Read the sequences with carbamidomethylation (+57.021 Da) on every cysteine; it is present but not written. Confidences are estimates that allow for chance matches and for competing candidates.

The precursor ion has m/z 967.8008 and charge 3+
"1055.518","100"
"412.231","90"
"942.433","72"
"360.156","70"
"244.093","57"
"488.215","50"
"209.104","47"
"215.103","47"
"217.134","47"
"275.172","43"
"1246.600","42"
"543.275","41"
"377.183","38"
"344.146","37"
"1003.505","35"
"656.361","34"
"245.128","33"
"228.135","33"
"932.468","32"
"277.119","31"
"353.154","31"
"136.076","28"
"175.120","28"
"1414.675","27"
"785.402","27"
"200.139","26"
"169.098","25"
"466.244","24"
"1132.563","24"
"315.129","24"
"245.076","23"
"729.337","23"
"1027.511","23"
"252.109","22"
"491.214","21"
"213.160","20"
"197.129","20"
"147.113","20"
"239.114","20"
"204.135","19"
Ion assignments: y1 = 147.113 | int. NL-CO = 200.139 | y2 = 204.135 | int. HA = 209.104 | b2 = 215.103 | int. PF-CO = 217.134 | int. NL = 228.135 | int. TH = 239.114 | int. DQ = 244.093 | int. DE = 245.076 | int. PF = 245.128 | int. HN = 252.109 | y3 = 275.172 | int. EF = 277.119 | int. NEA = 315.129 | b3 = 344.146 | int. PFD = 360.156 | y4 = 412.231 | int. THNL = 466.244 | int. PFDQ = 488.215 | b4 = 491.214 | y5 = 543.275 | y6 = 656.361 | y7 = 785.402 | y8 = 932.468 | b8 = 942.433 | y9 = 1003.505 | b9 = 1055.518 | y11 = 1246.600 | b12 = 1414.675
Top hit: VDEFVTHNLPFDQINEAFELMHAGK
Conf.: 0.99
Other candidates: nothing close
Modified residues: none; Chemical formula: C131H193N33O40S; Intensity explained: 82%; Bond coverage: 16 of 24; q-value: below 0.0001; Protein's organism: Felis catus

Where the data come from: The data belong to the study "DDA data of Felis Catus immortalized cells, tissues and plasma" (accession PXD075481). Organism of origin: Felis catus. Sample conditions: material: brain tissue; health: healthy. Protein cleavage by trypsin. Fragmentation: HCD; instrument: Q Exactive HF.